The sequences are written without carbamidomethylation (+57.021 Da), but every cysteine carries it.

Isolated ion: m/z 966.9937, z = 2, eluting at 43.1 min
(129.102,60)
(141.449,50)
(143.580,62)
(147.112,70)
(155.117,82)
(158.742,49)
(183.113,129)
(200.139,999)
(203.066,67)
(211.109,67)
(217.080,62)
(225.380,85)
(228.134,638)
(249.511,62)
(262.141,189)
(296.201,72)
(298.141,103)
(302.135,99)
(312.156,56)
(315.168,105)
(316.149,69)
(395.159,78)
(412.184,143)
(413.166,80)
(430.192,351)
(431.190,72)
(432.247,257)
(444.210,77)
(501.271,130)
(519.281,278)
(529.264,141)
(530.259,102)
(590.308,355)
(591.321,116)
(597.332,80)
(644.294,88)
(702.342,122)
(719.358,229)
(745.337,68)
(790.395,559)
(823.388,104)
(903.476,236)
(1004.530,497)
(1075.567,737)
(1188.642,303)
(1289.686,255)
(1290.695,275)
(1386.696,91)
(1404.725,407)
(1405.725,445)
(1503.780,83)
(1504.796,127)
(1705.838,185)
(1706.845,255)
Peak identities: y1-H2O = 129.102, y1 = 147.112, a2 = 200.139, internal SD = 203.066, b2-NH3 = 211.109, internal DT = 217.080, b2 = 228.134, y2 = 262.141, b3-NH3 = 298.141, internal SDV = 302.135, b3 = 315.168, internal LSD = 316.149, b4-H2O = 412.184, b4-NH3 = 413.166, b4 = 430.192, y4 = 432.247, y5-H2O = 501.271, y5 = 519.281, b5 = 529.264, y6 = 590.308, b6 = 644.294, y7-NH3 = 702.342, y7 = 719.358, b7 = 745.337, y8 = 790.395, y9 = 903.476, y10 = 1004.530, y11 = 1075.567, y12 = 1188.642, y13 = 1289.686, y13 iso1 = 1290.695, y14-H2O = 1386.696, y14 = 1404.725, y14 iso1 = 1405.725, y15 = 1503.780, y15 iso1 = 1504.796, y17 = 1705.838, y17 iso1 = 1706.845
Rank 1: NLSDVDTLATIAEASGLDK
Confidence in the match: 0.99
Close rivals: -
PTMs: none; Monoisotopic mass: 1931.9688 Da; Precursor error: +2.1 ppm; Intensity explained: 88%; Order taken from the database: N1-L2, G16-L17

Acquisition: The proteins had been digested by trypsin. Which instrument and fragmentation? Q Exactive HF and HCD.